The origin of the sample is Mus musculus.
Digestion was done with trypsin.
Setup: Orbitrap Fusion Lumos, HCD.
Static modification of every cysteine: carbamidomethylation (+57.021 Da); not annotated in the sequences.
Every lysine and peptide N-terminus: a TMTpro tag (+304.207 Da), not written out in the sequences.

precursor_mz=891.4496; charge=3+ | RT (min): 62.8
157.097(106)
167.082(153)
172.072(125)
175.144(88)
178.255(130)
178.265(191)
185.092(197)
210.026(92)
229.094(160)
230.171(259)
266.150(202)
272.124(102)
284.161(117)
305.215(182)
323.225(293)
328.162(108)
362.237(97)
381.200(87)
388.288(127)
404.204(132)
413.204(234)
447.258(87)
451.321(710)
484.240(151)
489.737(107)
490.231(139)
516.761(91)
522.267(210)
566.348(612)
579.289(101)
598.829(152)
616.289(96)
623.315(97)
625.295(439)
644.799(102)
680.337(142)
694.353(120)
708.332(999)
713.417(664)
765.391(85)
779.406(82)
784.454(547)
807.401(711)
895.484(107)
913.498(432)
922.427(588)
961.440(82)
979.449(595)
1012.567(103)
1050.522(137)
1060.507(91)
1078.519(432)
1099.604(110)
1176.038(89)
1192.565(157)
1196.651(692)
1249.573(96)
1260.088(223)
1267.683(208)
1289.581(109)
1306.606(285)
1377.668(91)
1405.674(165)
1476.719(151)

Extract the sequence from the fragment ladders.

The uncharged mass of the precursor at m/z 891.4496 (3+) is 2671.327 Da.

y series from the C-terminal end, starting value H2O + H+ (19.018):
y1 451.321: +432.303 = K(+304.21)
y2 566.348: +115.027 = D
y3 713.417: +147.069 = F
y4 784.454: +71.037 = A
y5 913.498: +129.044 = E
y6 1012.567: +99.069 = V
y7 1099.604: +87.037 = S
y8 1196.651: +97.047 = P
y9 1267.683: +71.032 = A
Intact peptide (MH+) less the final y ion: 1404.65 = a gap, not read here

b ladder, starting at 1.007 for a proton, read from the N-terminus:
b1 362.237: +361.230 = G with the terminal +304.21
b2 522.267: +160.030 = C(+57.02)
b3 579.289: +57.022 = G
b4 708.332: +129.043 = E
b5 807.401: +99.069 = V
b6 922.427: +115.026 = perhaps D
b7 979.449: +57.022 = G
b8 1078.519: +99.070 = V
b9 1192.565: +114.046 = N
b10 1249.573: +57.008 = G
b11 1306.606: +57.033 = G
b12 1405.674: +99.068 = V
b13 1476.719: +71.045 = A

Reading, N- to C-terminus: GCGEV[115.026 Da]GVNGGVAPSVEAFDK (unresolved stretches are given as masses).

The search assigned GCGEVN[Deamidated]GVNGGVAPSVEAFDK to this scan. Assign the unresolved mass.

115.026: N[Deamidated], 115.027 by calculation
Peptide mass: 2671.341 Da (calculated).

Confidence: 0.90
Assigned peaks: 157.097 (GV internal), 167.082 (PS-H2O internal), 172.072 (NG internal), 185.092 (PS internal), 229.094 (NGG internal), 266.150 (PSV-H2O internal), 272.124 (VN[Deamidated]G internal), 284.161 (PSV internal), 305.215 (intact tag), 328.162 (GVNG internal), 362.237 (b1), 413.204 (PSVE internal), 451.321 (y1), 484.240 (PSVEA internal), 522.267 (b2), 566.348 (y2), 579.289 (b3), 598.829 (y8(2+)), 680.337 (a4), 708.332 (b4), 713.417 (y3), 779.406 (a5), 784.454 (y4), 807.401 (b5), 895.484 (y5-H2O), 913.498 (y5), 922.427 (b6), 961.440 (b7-H2O), 979.449 (b7), 1012.567 (y6), 1050.522 (a8), 1060.507 (b8-H2O), 1078.519 (b8), 1099.604 (y7), 1192.565 (b9), 1196.651 (y8), 1249.573 (b10), 1267.683 (y9), 1289.581 (b11-NH3), 1306.606 (b11), 1405.674 (b12), 1476.719 (b13)